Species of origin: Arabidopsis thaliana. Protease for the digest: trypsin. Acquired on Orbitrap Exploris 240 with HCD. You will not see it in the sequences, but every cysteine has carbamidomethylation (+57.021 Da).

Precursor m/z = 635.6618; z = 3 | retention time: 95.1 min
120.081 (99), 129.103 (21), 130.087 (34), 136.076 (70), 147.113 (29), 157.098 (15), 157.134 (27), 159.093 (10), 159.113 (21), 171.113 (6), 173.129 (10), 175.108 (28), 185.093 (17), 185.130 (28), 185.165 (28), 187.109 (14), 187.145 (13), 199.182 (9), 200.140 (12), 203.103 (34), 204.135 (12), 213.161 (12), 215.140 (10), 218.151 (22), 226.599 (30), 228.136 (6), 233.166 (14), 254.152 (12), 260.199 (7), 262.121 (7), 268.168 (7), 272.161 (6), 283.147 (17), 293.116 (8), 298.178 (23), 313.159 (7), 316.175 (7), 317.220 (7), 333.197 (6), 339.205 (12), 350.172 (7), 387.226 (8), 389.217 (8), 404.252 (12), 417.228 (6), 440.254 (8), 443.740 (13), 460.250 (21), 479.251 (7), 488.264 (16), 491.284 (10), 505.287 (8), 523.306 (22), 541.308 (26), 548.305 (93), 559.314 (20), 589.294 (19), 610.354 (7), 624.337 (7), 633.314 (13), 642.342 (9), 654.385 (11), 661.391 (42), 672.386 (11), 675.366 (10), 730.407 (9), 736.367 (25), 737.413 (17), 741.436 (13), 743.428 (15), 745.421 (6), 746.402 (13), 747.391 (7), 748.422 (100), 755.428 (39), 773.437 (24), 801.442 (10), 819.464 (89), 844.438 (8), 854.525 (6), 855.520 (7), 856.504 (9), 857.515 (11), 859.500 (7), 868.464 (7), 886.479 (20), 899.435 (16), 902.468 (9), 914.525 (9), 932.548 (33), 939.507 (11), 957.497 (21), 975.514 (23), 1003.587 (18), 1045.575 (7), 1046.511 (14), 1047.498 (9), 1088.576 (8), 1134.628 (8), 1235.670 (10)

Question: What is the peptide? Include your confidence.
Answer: LAMVAM(+15.99)LIFYFEAGQGK
Est. probability: 85%
Alternative assignments: LAM(+15.99)VAMLIFYFEAGQGK (confidence 10%)
Same sequence; the site is what is uncertain.

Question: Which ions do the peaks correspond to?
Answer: imm. F (120.081); y1-H2O (129.103); y1-NH3 (130.087); imm. Y (136.076); y1 (147.113); a2 (157.134); b2 (185.130); y2-NH3 (187.109); y2 (204.135); b3 (316.175); y4 (389.217); y5 (460.250); y6 (589.294); b6 (633.314); y7 (736.367); b7 (746.402); y8 (899.435); y9 (1046.511)

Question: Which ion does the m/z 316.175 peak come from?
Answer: The signal at m/z 316.175 is annotated b3: the first 3 residues (LAM), charge 1+.